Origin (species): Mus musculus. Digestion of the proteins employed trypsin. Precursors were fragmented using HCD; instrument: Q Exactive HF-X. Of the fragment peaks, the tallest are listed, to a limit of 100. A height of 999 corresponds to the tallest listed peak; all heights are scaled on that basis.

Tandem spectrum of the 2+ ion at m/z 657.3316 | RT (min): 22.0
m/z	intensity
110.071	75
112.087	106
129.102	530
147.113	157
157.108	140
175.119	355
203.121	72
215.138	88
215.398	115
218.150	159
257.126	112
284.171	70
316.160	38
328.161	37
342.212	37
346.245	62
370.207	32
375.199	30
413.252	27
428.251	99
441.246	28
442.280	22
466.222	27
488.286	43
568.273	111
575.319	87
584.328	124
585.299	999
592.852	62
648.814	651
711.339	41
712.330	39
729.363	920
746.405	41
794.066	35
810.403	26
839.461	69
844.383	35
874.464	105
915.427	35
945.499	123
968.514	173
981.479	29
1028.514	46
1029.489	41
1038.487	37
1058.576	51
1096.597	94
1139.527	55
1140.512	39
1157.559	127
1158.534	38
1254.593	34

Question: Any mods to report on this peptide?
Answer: No.

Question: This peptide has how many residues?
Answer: It contains 14 residues.

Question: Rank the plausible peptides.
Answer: RELADAPGGGGGTR
Confidence: confident

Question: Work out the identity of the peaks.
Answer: {"112.087": "imm R-NH3", "157.108": "y1-H2O", "175.119": "y1", "316.160": "y3-NH3", "568.273": "b5-NH3", "585.299": "b5", "648.814": "parent-NH3 2+", "711.339": "y9-H2O", "712.330": "y9-NH3", "729.363": "y9", "810.403": "b8", "844.383": "y10", "915.427": "y11", "981.479": "b11", "1028.514": "y12", "1038.487": "b12", "1139.527": "b13", "1140.512": "y13-NH3", "1157.559": "y13"}

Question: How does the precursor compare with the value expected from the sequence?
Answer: m/z (calc) = 657.3315; error = +0.2 ppm.

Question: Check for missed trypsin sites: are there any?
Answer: Number missed: 1, directly after R1.

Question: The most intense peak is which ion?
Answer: m/z 585.299: b5, the first 5 residues (RELAD), charge 1+.

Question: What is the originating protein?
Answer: Scaffold attachment factor B2 (Safb2, Q80YR5), residues 311 to 324 (other genes whose proteins hold it: 1).